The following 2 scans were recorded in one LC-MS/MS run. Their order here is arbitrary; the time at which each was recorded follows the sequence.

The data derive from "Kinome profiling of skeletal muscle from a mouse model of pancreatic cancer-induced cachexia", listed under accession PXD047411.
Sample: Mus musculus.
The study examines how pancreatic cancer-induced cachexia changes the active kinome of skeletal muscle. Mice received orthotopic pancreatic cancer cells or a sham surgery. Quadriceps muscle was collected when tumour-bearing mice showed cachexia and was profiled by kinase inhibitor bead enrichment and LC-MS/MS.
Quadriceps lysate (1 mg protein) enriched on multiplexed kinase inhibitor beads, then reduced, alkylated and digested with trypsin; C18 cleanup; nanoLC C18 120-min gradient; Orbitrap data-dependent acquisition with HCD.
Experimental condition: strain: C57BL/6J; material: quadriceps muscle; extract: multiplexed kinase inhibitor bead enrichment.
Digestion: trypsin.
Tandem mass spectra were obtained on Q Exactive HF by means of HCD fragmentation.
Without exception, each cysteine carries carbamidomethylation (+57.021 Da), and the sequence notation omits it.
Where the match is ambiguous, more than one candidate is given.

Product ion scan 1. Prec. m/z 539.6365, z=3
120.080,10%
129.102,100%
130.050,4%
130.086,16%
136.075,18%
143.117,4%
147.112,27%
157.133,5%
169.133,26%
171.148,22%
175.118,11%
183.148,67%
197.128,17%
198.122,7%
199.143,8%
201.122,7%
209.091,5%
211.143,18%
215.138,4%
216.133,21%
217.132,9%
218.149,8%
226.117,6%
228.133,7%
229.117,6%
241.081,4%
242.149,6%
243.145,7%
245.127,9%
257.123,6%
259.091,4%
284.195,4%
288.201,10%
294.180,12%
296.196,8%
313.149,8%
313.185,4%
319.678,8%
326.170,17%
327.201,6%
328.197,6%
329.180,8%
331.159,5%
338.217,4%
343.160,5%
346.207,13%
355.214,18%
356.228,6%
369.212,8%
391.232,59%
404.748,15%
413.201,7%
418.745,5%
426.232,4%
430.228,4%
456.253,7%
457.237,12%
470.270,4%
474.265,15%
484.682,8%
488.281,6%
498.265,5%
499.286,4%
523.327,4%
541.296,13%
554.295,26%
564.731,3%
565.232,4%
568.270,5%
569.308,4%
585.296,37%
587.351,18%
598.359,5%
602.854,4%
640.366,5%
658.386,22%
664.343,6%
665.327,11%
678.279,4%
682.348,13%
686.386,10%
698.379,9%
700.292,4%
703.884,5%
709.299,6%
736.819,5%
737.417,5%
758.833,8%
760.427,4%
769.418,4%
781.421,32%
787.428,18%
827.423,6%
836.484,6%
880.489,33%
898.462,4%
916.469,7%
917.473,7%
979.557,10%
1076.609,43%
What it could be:
#1 PLDSKPVVVQYPFK: 0.99
Labelled peaks: 129.102: y1-18, 183.148: a2, 391.232: y3, 1076.609: y9, 880.489: y7, 781.421: y6, 147.112: y1, 169.133: internal PV-28, 554.295: y4, 171.148: internal VV-28, 216.133: internal SK, 211.143: b2, 136.075: immonium Y, 197.128: internal PV, 326.170: b3, 130.086: y1-17, 541.296: b5, 682.348: y5, 294.180: y2, 665.327: y5-17, 120.080: immonium F, 979.557: y8, 686.386: internal PVVVQY, 217.132: internal PF-28, 245.127: internal PF, 319.678: b6^2, 296.196: internal PVV, 199.143: internal VV, 369.212: b7^2, 313.149: internal DSK-18, 201.122: internal LD-28, 228.133: internal VQ, 413.201: b4, 198.122: internal SK-18, 327.201: internal VVQ, 836.484: b8, 229.117: internal LD, 737.417: b7, 418.745: b8^2, 331.159: internal DSK, 703.884: y12^2, 760.427: y13^2, 313.185: internal SKP, 602.854: y10^2
Recorded at 72.9 min

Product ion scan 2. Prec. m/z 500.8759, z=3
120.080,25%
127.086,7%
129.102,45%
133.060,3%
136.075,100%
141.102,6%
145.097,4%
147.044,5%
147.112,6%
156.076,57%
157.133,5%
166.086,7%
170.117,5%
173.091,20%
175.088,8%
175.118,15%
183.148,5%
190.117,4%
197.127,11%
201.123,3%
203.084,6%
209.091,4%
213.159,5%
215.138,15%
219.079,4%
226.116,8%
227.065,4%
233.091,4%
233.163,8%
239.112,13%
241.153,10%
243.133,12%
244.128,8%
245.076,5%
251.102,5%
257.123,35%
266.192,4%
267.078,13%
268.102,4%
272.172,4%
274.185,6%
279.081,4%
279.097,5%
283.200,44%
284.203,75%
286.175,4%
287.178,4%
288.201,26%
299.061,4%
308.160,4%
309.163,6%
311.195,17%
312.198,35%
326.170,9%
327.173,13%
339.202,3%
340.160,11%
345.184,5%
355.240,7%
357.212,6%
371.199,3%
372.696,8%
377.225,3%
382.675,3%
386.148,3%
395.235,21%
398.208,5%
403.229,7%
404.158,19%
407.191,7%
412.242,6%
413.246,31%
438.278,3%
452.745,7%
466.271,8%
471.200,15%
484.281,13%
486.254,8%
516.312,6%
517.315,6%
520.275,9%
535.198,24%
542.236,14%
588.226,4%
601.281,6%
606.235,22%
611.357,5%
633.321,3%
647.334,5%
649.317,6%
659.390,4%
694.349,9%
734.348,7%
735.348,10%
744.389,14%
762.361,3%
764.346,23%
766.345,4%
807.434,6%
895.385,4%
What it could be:
#1 YDKIEDMAMM[Oxidation]TH: 0.98
Labelled peaks: 136.075: immonium Y, 156.076: y1, 257.123: y2, 535.198: y4, 764.346: b6, 606.235: y5, 404.158: y3, 471.200: y4-64, 542.236: y5-64, 239.112: y2-18, 340.160: y3-64, 520.275: b4, 486.254: internal DKIE, 407.191: b3, 357.212: internal DKI, 649.317: b5, 279.097: b2, 251.102: a2, 268.102: y4^2, 588.226: y5-18, 895.385: b7, 382.675: b6^2, 386.148: y3-18
Recorded at 51.5 min